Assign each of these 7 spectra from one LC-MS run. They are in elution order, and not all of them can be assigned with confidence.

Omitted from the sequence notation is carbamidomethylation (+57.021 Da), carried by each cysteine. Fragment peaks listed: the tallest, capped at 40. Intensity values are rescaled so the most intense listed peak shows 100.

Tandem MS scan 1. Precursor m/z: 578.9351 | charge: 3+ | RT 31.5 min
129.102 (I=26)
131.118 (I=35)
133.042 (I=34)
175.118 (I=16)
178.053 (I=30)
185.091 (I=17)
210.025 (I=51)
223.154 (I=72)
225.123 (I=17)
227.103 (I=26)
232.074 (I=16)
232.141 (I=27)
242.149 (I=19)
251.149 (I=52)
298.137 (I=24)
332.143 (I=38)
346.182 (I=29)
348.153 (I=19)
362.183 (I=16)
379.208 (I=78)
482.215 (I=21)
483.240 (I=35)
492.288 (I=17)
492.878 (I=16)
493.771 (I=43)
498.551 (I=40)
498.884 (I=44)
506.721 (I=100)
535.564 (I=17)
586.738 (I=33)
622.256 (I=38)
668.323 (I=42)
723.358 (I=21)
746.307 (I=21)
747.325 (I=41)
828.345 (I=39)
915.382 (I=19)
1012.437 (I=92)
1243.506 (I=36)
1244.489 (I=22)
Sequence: LQHIACPSCGQHNGR
Conf.: near certain, 99%
Mass error: -0.2 ppm | Measured neutral mass: 1733.783 Da
Assignments:
133.042  immonium C(cam)
175.118  y1
185.091  int. PS
223.154  int. HI-28
225.123  b2-17
232.074  int. AC
232.141  y2
242.149  b2
251.149  int. HI
346.182  y3
362.183  b6^2
379.208  b3
482.215  int. HIAC
483.240  y4
492.288  b4
498.551  y13^3
498.884  y13^3 M+1
506.721  y9^2
586.738  y10^2
622.256  y11^2
668.323  y6
723.358  b6
747.325  y13^2
828.345  y7
915.382  y8
1012.437  y9
1243.506  y11

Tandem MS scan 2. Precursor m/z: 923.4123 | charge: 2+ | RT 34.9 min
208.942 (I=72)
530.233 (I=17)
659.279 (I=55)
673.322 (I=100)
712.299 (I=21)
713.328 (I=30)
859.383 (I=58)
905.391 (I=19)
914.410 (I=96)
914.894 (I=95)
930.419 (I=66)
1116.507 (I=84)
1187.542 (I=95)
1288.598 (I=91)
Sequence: EGSFHTAWAADGRPESGA
Conf.: very likely, 90%
Mass error: +1.2 ppm | Measured neutral mass: 1844.810 Da
Assignments:
659.279  b6
673.322  y7
712.299  b7-18
713.328  y14^2
859.383  y9
914.410  prec-18^2
914.894  prec-17^2
930.419  y10
1116.507  y11
1187.542  y12
1288.598  y13

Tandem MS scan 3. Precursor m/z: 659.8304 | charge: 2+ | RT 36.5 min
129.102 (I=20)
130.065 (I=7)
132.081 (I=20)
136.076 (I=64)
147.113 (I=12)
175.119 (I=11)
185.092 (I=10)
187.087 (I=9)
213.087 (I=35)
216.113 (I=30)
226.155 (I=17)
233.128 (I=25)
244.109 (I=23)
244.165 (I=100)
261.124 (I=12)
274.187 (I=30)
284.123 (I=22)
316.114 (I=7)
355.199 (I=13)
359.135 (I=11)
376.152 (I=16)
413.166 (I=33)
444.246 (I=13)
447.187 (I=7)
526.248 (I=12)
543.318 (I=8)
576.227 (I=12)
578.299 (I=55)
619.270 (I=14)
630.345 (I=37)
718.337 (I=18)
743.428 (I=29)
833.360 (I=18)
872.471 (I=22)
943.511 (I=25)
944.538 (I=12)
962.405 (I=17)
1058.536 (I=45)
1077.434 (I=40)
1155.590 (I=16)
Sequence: YPDAEISVAEPK
Conf.: near certain, 99%
Mass error: +0.8 ppm | Measured neutral mass: 1317.646 Da
Assignments:
129.102  y1-18
136.076  immonium Y
147.113  y1
185.092  int. PD-28
213.087  int. PD
226.155  y2-18
233.128  a2
244.165  y2
261.124  b2
284.123  int. PDA
316.114  int. DAE
355.199  y3-18
376.152  b3
413.166  int. PDAE
444.246  y4
447.187  b4
526.248  int. PDAEI
543.318  y5
576.227  b5
578.299  y11^2
630.345  y6
743.428  y7
872.471  y8
943.511  y9
1058.536  y10
1155.590  y11

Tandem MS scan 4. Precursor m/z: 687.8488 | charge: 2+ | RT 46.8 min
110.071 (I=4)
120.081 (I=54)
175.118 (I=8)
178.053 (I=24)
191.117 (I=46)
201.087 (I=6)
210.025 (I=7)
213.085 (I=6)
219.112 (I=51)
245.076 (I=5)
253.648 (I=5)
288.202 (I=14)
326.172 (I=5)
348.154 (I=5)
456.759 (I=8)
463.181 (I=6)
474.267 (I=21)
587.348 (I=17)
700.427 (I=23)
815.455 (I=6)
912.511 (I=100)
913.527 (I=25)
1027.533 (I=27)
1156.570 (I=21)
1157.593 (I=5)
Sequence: FAEDPDLIGELR
Conf.: near certain, 99%
Mass error: +0.3 ppm | Measured neutral mass: 1373.683 Da
Assignments:
120.081  immonium F
175.118  y1
191.117  a2
201.087  int. AE
213.085  int. DP
219.112  b2
245.076  int. ED
288.202  y2
326.172  int. PDL
348.154  b3
456.759  y8^2
463.181  b4
474.267  y4
587.348  y5
700.427  y6
815.455  y7
912.511  y8
1027.533  y9
1156.570  y10

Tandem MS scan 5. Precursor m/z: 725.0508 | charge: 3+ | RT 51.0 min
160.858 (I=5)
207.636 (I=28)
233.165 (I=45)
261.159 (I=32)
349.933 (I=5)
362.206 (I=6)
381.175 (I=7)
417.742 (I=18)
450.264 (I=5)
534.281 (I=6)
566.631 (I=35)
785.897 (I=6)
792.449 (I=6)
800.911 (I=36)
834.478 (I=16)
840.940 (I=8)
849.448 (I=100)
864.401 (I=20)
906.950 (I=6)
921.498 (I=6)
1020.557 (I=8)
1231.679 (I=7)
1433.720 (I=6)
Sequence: FLTNPPADSPLADIRDGVFK
Conf.: very likely, 90%
Mass error: +4.2 ppm | Measured neutral mass: 2172.131 Da
Assignments:
233.165  a2
261.159  b2
362.206  b3
381.175  int. PPAD
417.742  y7^2
450.264  y4
800.911  y15^2
834.478  y7
840.940  y16-17^2
849.448  y16^2
1020.557  y9

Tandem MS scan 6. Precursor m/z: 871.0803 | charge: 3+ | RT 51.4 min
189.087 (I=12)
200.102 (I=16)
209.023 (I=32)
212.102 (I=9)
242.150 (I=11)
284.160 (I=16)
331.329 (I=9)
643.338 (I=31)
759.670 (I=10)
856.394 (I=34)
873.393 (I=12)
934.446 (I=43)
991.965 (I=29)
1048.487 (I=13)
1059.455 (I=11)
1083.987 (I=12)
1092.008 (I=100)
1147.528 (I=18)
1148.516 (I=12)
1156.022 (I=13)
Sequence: AQVADLEQQASSPNLWDDPEAAQK
Conf.: toss-up, 60%
Not ruled out: anything else, toss-up, 40%
Measured neutral mass: 2610.219 Da
Assignments:
200.102  b2
643.338  y6
873.393  y8
1059.455  y9
1148.516  y21-17^2

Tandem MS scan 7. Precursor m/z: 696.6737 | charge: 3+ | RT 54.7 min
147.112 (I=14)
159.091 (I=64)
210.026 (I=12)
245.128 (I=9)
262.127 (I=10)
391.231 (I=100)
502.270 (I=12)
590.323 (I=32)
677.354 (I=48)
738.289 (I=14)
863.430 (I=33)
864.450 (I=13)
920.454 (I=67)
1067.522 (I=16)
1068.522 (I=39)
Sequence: VSTGDYDVALFGWSAQPFK
Conf.: very likely, 90%
Mass error: -0.4 ppm | Measured neutral mass: 2086.999 Da
Assignments:
147.112  y1
159.091  immonium W
245.128  int. PF
391.231  y3
590.323  y5
677.354  y6
738.289  b7
863.430  y7
920.454  y8
1067.522  y9

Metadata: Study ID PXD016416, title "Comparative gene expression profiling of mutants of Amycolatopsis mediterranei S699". In terms of species, the sample is from Amycolatopsis mediterranei S699. Protease: trypsin. The mass spectrometer was Q Exactive.